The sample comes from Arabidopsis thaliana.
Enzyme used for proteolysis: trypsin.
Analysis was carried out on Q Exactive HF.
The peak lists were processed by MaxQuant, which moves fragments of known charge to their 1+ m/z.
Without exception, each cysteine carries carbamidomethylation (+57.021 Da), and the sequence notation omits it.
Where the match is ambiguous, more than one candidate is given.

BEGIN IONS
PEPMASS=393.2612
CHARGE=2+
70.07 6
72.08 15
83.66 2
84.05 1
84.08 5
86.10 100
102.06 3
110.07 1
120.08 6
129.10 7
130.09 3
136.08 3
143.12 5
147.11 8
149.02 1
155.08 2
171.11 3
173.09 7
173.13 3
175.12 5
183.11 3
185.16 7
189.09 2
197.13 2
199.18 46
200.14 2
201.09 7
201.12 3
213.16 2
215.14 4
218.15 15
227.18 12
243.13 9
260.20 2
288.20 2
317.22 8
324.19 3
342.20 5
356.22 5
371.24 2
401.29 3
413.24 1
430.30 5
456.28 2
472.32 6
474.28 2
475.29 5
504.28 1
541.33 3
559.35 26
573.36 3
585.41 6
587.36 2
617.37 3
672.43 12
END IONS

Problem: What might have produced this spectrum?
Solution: LLELVAK
Posterior probability: 0.85
Lower-ranked matches: nothing close

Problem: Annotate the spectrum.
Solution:
imm(V) 72.08
imm(E-H2O) 84.05
imm(K-NH3) 84.08
imm(L/I) 86.10
imm(E) 102.06
y1-H2O 129.10
y1-NH3 130.09
internal VA-CO 143.12
y1 147.11
internal VA 171.11
internal LV-CO 185.16
a2 199.18
y2-H2O 200.14
y2-NH3 201.12
internal LV 213.16
internal LE-CO 215.14
y2 218.15
b2 227.18
internal LE 243.13
y3 317.22
internal ELV-H2O 324.19
internal ELV 342.20
b3 356.22
internal ELVA 413.24
y4 430.30
y5-H2O 541.33
y5 559.35
y6 672.43

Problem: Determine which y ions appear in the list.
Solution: y1, y2, y3, y4, y5 and y6.